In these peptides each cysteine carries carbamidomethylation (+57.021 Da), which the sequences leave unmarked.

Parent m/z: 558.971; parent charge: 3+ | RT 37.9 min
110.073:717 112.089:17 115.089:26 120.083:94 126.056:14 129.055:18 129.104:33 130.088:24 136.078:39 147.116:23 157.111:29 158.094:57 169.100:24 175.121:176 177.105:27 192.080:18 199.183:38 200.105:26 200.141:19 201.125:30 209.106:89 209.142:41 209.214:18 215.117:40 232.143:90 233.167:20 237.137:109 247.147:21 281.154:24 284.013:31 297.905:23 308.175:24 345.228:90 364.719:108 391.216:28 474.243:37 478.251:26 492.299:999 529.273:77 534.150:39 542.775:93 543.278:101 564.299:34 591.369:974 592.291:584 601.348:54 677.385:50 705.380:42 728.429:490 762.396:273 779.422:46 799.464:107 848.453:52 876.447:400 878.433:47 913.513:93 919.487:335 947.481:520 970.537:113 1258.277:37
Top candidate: RAYSNLGNAHVFLGR
Estimated confidence: 0.99
Alternatives: nothing close
Modified residues: none
Chemical formula: C74H115N25O20
Theoretical neutral mass: 1673.8750 Da
Explained intensity: 91%
Taxon: Homo sapiens
Order taken from the database: R1-Y3
Matched peaks:
110.073,imm(H)
112.089,imm(R-NH3)
120.083,imm(F)
136.078,imm(Y)
157.111,y1-H2O
158.094,y1-NH3
175.121,y1
209.106,AH internal
209.142,HV-CO internal
215.117,y2-NH3
232.143,y2
237.137,HV internal
247.147,VF internal
308.175,AHV internal
345.228,y3
364.719,y6^2+
391.216,b3
474.243,b9^2+
478.251,b4
492.299,y4
542.775,b10^2+
543.278,b10^2+ iso1
564.299,a5
591.369,y5
592.291,b5
677.385,a6
705.380,b6
728.429,y6
762.396,b7
799.464,y7
848.453,a8
876.447,b8
913.513,y8
919.487,a9
947.481,b9
970.537,y9

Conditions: The specimen is from Homo sapiens. The proteins underwent trypsin digestion. Note that fragmentation was by HCD.